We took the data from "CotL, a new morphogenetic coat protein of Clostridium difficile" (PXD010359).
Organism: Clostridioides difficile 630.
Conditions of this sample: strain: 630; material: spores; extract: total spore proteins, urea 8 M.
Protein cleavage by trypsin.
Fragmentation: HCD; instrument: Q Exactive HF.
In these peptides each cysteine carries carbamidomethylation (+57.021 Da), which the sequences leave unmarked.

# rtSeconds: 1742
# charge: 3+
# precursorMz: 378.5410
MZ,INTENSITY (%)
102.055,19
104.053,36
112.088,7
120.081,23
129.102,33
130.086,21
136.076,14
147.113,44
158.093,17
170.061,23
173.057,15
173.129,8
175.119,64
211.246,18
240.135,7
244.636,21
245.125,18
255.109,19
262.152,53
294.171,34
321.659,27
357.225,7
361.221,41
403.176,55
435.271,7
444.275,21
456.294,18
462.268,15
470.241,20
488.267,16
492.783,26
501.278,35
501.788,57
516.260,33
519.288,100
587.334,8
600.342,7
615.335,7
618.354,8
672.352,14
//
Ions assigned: y1 at 175.12, y2 at 262.15, y3 at 361.22, y4 at 462.27, y5 at 519.29, y6 at 618.35, y8 2+ at 444.28, y9 2+ at 501.79, b3 at 403.18, b4 at 516.26, b5 at 615.34, b6 at 672.35, y1-NH3 at 158.09, y2-NH3 at 245.13, y5-H2O at 501.28, y6-H2O at 600.34, y8-H2O 2+ at 435.27, y9-H2O 2+ at 492.78, a4 at 488.27, a5 at 587.33, imm. M at 104.05, imm. R-NH3 at 112.09
Peptide: MDRLVGTVSR (almost certain)
Mods: none
Theoretical neutral mass: 1132.6023 Da
Cleavages seen: 9 of 9
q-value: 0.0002
Order not fixed by the main ion series: none